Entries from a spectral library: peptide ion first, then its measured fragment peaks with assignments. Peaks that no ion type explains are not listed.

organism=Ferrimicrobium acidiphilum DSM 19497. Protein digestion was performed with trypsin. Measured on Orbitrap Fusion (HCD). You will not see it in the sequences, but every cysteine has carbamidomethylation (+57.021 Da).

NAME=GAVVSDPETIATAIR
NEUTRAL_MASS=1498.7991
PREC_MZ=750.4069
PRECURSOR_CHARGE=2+
{1272.678, 16} (y12+),{1173.610, 64} (y11+),{1086.579, 24} (y10+),{971.553, 100} (y9+),{953.534, 4} (y9-H2O+),{874.502, 4} (y8+)
{745.453, 4} (y7+),{531.324, 9} (y5+),{486.280, 10} (y9++),{327.204, 5} (b4+),{299.208, 4} (a4+),{228.134, 35} (b3+)
{199.142, 3} (internal-VV),{171.149, 3} (internal-VV-CO)
$$$$
Assignment confidence: firm, 99%

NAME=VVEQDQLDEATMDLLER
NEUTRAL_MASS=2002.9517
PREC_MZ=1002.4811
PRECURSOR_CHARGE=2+
{1805.826, 10} (y15+),{1787.816, 5} (y15-H2O+),{1676.786, 10} (y14+),{1659.772, 8} (y14-NH3+),{1548.728, 42} (y13+),{1433.703, 25} (y12+)
{1416.676, 15} (y12-NH3+),{1415.698, 5} (y12-H2O+),{1305.642, 62} (y11+),{1192.558, 100} (y10+),{1175.538, 5} (y10-NH3+),{1077.531, 40} (y9+)
{1059.519, 8} (y9-H2O+),{948.487, 43} (y8+),{877.450, 34} (y7+),{829.896, 8} (y14-H2O++),{812.421, 5} (b7+),{776.401, 17} (y6+)
{699.335, 5} (b6+),{645.361, 13} (y5+),{571.277, 9} (b5+),{530.332, 13} (y4+),{472.209, 5} (internal-VEQD),{456.250, 5} (b4+)
{417.248, 10} (y3+),{373.140, 5} (internal-EQD),{372.153, 8} (internal-QDQ),{357.178, 7} (internal-VEQ),{355.127, 15} (internal-EQD-H2O),{328.188, 6} (b3+)
{304.163, 11} (y2+),{244.094, 8} (internal-QD),{199.145, 14} (b2+),{175.119, 8} (y1+),{171.150, 15} (a2+)
$$$$
Assignment confidence: firm, 99%

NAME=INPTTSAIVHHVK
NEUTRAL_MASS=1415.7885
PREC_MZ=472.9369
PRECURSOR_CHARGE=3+
{1092.609, 25} (y10+),{991.568, 41} (y9+),{890.525, 33} (y8+),{803.493, 12} (y7+),{732.457, 20} (y6+),{652.356, 10} (y12++)
{619.366, 22} (y5+),{595.341, 100} (y11++),{586.337, 14} (y11-H2O++),{546.810, 18} (y10++),{520.298, 27} (y4+),{496.290, 19} (y9++)
{487.285, 13} (y9-H2O++),{397.228, 34} (y11+++),{383.241, 16} (y3+),{228.135, 30} (b2+),{211.107, 20} (b2-NH3+),{200.141, 10} (a2+)
{199.108, 14} (internal-PT),{171.113, 14} (internal-PT-CO)
$$$$
Assignment confidence: firm, 99%